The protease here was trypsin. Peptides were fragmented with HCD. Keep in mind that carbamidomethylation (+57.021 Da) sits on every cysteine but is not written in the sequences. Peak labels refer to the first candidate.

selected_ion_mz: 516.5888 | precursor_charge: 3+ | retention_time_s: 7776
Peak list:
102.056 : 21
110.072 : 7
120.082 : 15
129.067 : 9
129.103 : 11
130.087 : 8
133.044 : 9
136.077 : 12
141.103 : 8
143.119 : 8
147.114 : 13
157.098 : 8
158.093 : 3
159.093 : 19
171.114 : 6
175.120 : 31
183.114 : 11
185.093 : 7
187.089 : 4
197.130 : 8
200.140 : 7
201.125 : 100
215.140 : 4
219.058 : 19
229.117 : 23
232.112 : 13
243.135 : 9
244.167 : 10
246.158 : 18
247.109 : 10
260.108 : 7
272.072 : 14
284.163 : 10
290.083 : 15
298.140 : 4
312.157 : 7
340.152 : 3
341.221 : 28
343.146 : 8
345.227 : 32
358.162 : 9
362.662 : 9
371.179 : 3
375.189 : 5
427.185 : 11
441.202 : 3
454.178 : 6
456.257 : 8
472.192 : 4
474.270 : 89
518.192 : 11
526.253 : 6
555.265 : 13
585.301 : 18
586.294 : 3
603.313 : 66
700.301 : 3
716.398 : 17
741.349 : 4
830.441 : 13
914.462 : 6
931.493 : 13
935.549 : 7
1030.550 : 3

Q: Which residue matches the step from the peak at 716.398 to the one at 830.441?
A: Subtraction gives 114.043, which matches the residue mass of asparagine (N) (114.043).

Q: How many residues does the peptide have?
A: 13 residues long.

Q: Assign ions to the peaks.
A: 175.12 (y1); 246.16 (y2); 345.23 (y3); 474.27 (y4); 603.31 (y5); 716.40 (y6); 830.44 (y7); 931.49 (y8); 1030.55 (y9); 229.12 (b2); 358.16 (b3); 518.19 (b4); 158.09 (y1-NH3); 456.26 (y4-H2O); 585.30 (y5-H2O); 586.29 (y5-NH3); 914.46 (y8-NH3); 340.15 (b3-H2O); 700.30 (b6-H2O); 201.13 (a2); 143.12 (internal-VA-CO); 171.11 (internal-VA); 215.14 (internal-LE-CO); 232.11 (internal-CV-CO); 243.14 (internal-LE); 260.11 (internal-CV); 272.07 (internal-EC-H2O); 290.08 (internal-EC); 102.06 (imm(E)); 133.04 (imm(C(cam)))

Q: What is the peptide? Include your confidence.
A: DLECVTNLQ[+0.9840]EVAR - 99%

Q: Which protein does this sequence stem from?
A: Lysosomal protective protein (CTSA, P10619), residues 253 to 265.

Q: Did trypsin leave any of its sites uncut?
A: Missed sites: 0.